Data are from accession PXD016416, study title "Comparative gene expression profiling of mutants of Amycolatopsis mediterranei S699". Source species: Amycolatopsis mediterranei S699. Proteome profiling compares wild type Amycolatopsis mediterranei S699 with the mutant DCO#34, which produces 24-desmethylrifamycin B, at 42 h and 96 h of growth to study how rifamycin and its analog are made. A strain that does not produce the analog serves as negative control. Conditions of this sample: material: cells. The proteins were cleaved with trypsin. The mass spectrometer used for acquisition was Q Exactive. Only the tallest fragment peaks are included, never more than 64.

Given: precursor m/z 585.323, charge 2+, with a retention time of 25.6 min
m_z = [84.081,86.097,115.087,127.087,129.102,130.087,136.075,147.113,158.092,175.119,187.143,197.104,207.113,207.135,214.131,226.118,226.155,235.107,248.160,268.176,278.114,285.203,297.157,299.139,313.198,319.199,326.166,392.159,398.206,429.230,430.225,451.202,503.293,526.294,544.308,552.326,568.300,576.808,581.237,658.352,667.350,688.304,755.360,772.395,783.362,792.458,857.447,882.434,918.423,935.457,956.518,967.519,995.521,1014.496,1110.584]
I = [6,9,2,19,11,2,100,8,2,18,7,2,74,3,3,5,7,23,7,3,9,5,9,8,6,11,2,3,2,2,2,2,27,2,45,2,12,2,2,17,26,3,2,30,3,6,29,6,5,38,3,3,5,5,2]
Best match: [Carbamidomethyl]-RVPAADQSLR
Est. probability: 80%
Other contenders: -
Labelled peaks:
y8	857.447
y4	503.293
b6	667.350
y1	175.119
immonium L/I	86.097
b2	313.198
b8	882.434
a2	285.203
b9	995.521
b1	214.131
y9	956.518
precursor-NH3²⁺	576.808
y8²⁺	429.230
y1-NH3	158.092
b7²⁺	398.206
b5	552.326